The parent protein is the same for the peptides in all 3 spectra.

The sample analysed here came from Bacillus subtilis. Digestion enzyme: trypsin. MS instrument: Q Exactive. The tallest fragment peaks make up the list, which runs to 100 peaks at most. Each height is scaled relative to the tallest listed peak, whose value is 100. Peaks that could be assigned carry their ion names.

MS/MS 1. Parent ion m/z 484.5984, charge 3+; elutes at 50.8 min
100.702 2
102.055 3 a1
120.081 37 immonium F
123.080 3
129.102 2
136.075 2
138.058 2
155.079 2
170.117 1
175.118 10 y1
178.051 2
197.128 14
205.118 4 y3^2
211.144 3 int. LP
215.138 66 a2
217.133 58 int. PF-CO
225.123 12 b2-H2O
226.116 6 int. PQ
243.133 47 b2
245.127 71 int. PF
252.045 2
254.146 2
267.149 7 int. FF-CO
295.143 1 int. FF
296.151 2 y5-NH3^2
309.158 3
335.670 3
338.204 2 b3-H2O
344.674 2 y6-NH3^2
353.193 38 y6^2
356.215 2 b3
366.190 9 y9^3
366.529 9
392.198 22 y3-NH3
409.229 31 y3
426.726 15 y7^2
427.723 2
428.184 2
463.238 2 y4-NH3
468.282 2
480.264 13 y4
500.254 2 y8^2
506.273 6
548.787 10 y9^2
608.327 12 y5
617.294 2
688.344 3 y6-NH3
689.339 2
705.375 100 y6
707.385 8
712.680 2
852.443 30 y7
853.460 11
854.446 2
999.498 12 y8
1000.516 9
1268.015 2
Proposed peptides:
1) ELLPFFPQAPHR, 99%

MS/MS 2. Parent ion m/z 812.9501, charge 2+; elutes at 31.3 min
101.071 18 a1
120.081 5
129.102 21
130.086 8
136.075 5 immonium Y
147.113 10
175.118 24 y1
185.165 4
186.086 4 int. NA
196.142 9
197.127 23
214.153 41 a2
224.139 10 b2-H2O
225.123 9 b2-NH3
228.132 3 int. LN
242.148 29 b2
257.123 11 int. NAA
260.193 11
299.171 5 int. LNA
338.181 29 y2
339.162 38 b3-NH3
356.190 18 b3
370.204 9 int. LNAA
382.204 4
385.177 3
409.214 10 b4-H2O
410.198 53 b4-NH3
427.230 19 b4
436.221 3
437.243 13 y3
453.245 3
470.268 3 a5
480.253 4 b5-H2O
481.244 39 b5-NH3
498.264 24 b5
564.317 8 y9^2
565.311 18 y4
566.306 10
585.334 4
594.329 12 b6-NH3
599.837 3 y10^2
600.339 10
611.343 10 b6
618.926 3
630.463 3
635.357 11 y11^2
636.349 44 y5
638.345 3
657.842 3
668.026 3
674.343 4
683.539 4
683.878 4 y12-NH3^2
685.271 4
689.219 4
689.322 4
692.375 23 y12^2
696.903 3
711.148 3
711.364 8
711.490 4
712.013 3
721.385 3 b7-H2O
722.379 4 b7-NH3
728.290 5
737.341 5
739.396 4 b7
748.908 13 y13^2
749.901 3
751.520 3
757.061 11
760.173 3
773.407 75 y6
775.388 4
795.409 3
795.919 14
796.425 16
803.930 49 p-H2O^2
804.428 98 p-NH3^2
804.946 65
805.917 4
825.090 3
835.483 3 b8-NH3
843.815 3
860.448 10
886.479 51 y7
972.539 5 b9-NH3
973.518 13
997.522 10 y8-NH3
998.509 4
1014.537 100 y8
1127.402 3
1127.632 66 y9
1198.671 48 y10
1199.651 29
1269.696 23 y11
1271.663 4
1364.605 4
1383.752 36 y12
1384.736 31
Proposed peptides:
1) QLNAAIQLHAQVYR, 99%

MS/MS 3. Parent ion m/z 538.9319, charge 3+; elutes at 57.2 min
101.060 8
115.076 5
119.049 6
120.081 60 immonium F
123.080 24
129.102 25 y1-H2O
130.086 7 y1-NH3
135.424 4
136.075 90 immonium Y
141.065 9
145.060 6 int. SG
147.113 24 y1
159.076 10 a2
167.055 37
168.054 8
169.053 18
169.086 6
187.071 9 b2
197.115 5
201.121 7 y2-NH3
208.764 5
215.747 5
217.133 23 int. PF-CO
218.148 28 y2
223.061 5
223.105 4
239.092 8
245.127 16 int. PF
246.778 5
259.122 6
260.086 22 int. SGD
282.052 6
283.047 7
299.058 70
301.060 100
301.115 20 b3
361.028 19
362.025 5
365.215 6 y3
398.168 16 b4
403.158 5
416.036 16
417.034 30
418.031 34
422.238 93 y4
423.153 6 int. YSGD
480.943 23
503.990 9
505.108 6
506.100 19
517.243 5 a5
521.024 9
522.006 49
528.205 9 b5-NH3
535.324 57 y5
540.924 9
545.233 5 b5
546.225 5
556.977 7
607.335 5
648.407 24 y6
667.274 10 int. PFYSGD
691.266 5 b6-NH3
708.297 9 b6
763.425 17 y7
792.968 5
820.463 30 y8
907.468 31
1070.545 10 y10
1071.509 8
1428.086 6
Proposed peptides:
1) ADNPFYSGDLLGFAK, 99%

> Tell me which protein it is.
Spore coat protein F (cotF, P23261).

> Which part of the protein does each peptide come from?
ELLPFFPQAPHR (58-69), ADNPFYSGDLLGFAK (77-91), QLNAAIQLHAQVYR (116-129).

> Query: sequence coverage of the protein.
26% of the protein: 41 of 160 residues.